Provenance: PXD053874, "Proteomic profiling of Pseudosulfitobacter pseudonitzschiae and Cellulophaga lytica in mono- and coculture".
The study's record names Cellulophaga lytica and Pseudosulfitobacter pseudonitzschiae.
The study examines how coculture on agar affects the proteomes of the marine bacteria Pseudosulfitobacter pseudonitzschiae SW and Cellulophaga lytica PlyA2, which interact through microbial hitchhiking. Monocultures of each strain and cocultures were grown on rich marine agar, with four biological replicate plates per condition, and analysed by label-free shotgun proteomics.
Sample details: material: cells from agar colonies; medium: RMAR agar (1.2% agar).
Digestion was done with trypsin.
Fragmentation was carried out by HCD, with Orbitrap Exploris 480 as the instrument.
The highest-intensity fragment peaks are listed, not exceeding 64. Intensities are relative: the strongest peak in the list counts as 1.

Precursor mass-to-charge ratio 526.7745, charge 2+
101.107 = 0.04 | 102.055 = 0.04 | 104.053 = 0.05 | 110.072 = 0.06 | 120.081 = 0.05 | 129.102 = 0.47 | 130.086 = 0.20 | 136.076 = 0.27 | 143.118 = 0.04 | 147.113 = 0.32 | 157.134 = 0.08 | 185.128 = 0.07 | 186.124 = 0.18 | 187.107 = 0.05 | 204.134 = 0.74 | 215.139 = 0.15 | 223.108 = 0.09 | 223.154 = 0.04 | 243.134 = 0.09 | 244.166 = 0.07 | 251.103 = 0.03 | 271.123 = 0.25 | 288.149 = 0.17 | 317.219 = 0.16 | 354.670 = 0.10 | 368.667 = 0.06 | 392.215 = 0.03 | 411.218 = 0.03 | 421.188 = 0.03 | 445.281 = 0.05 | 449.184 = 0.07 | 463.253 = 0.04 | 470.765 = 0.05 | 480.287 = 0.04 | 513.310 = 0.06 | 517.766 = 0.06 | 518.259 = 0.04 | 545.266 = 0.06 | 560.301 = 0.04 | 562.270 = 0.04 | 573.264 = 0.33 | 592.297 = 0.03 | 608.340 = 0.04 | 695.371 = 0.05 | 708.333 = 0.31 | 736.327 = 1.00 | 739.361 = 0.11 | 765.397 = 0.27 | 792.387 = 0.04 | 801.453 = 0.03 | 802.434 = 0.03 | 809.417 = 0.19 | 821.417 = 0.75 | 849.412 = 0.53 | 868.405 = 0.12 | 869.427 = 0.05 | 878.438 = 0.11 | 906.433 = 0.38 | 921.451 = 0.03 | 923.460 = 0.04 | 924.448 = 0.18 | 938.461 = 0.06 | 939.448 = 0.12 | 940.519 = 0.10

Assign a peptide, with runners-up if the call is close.
MRPGMYIGK
Est. probability: 0.99
Other candidates: n/a

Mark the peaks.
[(736.327, "b(6)"), (821.417, "a(7)"), (204.134, "y(2)"), (849.412, "b(7)"), (129.102, "y(1)-H2O"), (906.433, "b(8)"), (573.264, "b(5)"), (147.113, "y(1)"), (708.333, "a(6)"), (136.076, "Imm-Y"), (765.397, "y(7)"), (271.123, "b(2)-NH3"), (130.086, "y(1)-NH3"), (186.124, "y(2)-H2O"), (288.149, "b(2)"), (317.219, "y(3)"), (878.438, "a(8)"), (449.184, "int. PGMY"), (368.667, "b(6) 2+"), (545.266, "a(5)"), (517.766, "prec-H2O 2+"), (104.053, "Imm-M"), (187.107, "y(2)-NH3"), (480.287, "y(4)"), (562.270, "int. PGMYI"), (518.259, "prec-NH3 2+"), (463.253, "y(4)-NH3"), (101.107, "Imm-K")]

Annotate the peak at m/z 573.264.
m/z: 573.264 | Ion: b(5) | Description: the first 5 residues (MRPGM), charge 1+

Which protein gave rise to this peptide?
DNA topoisomerase (ATP-hydrolyzing) (Celly_2985, F0RCS0, Cellulophaga lytica), residues 23 to 31.

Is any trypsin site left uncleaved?
No missed sites.